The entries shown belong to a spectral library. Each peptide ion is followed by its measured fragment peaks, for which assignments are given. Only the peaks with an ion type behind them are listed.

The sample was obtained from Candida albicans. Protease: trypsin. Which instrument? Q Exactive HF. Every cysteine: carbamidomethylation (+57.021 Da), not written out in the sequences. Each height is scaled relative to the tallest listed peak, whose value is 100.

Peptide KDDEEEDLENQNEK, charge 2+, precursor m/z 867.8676
129.102 66 y1-H2O+
130.086 9 y1-NH3+
147.113 24 y1+
226.118 15 b2-H2O+
244.129 16 b2+
258.145 22 y2-H2O+
276.155 24 y2+
359.155 35 b3+
360.103 9 DDE internal
373.170 10 y3-NH3+
390.197 44 y3+
470.187 13 b4-H2O+
486.193 9 ENQN internal
488.198 14 b4+
500.245 14 y4-H2O+
501.229 16 y4-NH3+
518.255 10 y4+
599.227 10 b5-H2O+
615.272 20 y5-NH3+
617.241 27 b5+
632.299 63 y5+
673.273 9 b11++
743.331 9 y6-H2O+
746.281 26 b6+
761.338 29 y6+
843.298 7 b7-H2O+
858.863 42 p-H2O++
859.355 100 p-NH3++
861.309 60 b7+
874.425 51 y7+
974.394 40 b8+
989.456 29 y8+
1103.430 42 b9+
1118.494 42 y9+
1217.480 13 b10+
1247.537 41 y10+
1345.538 17 b11+
1376.574 18 y11+
1459.577 14 b12+
1491.607 23 y12+
1588.617 13 b13+
1589.614 20 y13-NH3+
1606.632 47 y13+
Match confidence: 0.99

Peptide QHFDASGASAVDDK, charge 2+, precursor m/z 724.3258
129.102 8 y1-H2O+
130.086 5 y1-NH3+
147.113 9 y1+
216.097 3 ASG internal
248.114 26 b2-H2O+
249.098 62 b2-NH3+
262.139 29 y2+
266.125 11 b2+
285.135 3 HF internal
377.166 25 y3+
395.183 4 b3-H2O+
396.166 11 b3-NH3+
413.193 9 b3+
476.235 10 y4+
510.209 7 b4-H2O+
511.193 26 b4-NH3+
547.274 13 y5+
581.248 4 b5-H2O+
582.231 14 b5-NH3+
634.302 12 y6+
660.297 14 y13++
668.278 3 b6-H2O+
669.263 5 b6-NH3+
715.319 100 p-H2O++
762.362 18 y8+
796.343 4 b8-H2O+
797.324 8 b8-NH3+
849.395 26 y9+
920.431 26 y10+
954.404 10 b10-H2O+
972.417 4 b10+
1035.459 32 y11+
1054.457 3 b11-NH3+
1164.513 5 y12-H2O+
1168.497 11 b12-H2O+
1182.525 57 y12+
1283.531 4 b13-H2O+
1284.531 5 b13-H2O+ isotope
Match confidence: 0.99

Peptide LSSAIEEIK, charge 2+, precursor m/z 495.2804
129.102 14 y1-H2O+
130.086 5 y1-NH3+
131.081 5 SA-CO internal
147.113 11 y1+
159.076 5 SA internal
173.128 47 a2+
183.113 8 b2-H2O+
201.123 31 b2+
243.133 6 IE internal
254.149 4 SAI-H2O internal
259.092 5 EE internal
260.196 18 y2+
270.144 10 b3-H2O+
272.159 4 SAI internal
316.186 5 y5++
331.196 3 a4+
341.181 5 b4-H2O+
359.192 4 b4+
371.228 7 y3-H2O+
372.176 8 IEE internal
386.215 17 y7-H2O++
389.238 8 y3+
401.202 5 SAIE internal
443.213 6 AIEE internal
500.269 6 y4-H2O+
518.281 25 y4+
631.365 35 y5+
702.403 25 y6+
771.423 4 y7-H2O+
789.433 100 y7+
858.456 8 y8-H2O+
876.465 92 y8+
Match confidence: 0.99

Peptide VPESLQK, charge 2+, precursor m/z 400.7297
129.102 29 y1-H2O+
130.086 5 y1-NH3+
147.113 7 y1+
169.134 3 a2+
173.129 3 SL-CO internal
197.129 3 b2+
199.108 8 PE-CO internal
201.123 2 SL internal
227.103 6 PE internal
258.144 5 y2-NH3+
275.171 4 y2+
314.135 4 PES internal
329.183 2 SLQ internal
342.189 5 y6-H2O++
351.194 100 y6++
427.219 3 PESL internal
475.286 20 y4+
555.276 5 PESLQ internal
586.320 4 y5-H2O+
604.330 20 y5+
701.382 39 y6+
Match confidence: 0.95

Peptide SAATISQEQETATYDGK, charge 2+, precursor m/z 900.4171
129.102 15 y1-H2O+
147.113 7 y1+
159.076 25 b2+
173.092 14 AT internal
204.134 25 y2+
216.098 8 SQ internal
230.113 22 b3+
258.107 7 QE internal
302.171 8 TIS internal
313.150 80 b4-H2O+
319.160 38 y3+
331.160 43 b4+
426.233 38 b5-H2O+
473.198 9 SQEQ internal
482.223 35 y4+
513.269 12 b6-H2O+
583.272 22 y5+
654.309 24 y6+
755.356 33 y7+
884.400 24 y8+
995.432 13 y9-NH3+
1012.454 18 y9+
1141.504 51 y10+
1252.533 16 y11-NH3+
1269.551 20 y11+
1338.580 19 y12-H2O+
1356.590 100 y12+
1469.673 23 y13+
Match confidence: 0.99